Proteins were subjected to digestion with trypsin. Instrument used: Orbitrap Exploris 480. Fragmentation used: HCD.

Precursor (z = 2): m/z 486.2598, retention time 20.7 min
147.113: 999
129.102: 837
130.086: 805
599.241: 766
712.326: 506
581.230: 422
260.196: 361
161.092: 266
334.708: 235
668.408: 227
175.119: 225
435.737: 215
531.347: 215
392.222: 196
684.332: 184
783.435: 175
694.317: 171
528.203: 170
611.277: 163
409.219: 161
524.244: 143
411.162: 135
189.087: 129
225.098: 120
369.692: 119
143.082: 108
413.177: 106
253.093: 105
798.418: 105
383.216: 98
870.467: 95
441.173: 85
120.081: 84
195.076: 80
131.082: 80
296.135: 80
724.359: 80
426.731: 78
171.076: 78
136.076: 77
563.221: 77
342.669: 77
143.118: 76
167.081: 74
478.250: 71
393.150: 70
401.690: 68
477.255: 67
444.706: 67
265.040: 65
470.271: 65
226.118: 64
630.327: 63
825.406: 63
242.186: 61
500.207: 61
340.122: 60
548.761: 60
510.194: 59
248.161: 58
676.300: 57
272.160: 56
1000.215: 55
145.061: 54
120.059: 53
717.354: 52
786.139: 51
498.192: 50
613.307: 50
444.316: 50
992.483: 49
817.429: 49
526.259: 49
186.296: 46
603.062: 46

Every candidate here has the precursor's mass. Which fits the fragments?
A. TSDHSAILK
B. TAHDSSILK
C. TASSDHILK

A
Matched b and y ion counts: 16 for A, 7 for B and 7 for C.

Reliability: firm
Peaks accounted for:
mz,ion
129.102,y1-H2O
130.086,y1-NH3
147.113,y1
161.092,a2
171.076,b2-H2O
189.087,b2
225.098,int(HS)
242.186,y2-H2O
253.093,int(DH)
260.196,y2
272.160,int(SAI)
296.135,int(HSA)
334.708,y6^2
340.122,int(SDH)
383.216,y7-H2O^2
392.222,y7^2
409.219,int(HSAI)
411.162,int(DHSA)
413.177,a4
426.731,y8-H2O^2
435.737,y8^2
441.173,b4
444.316,y4
477.255,parent-H2O^2
500.207,a5
510.194,b5-H2O
528.203,b5
531.347,y5
581.230,b6-H2O
599.241,b6
668.408,y6
684.332,a7
694.317,b7-H2O
712.326,b7
783.435,y7
825.406,b8
870.467,y8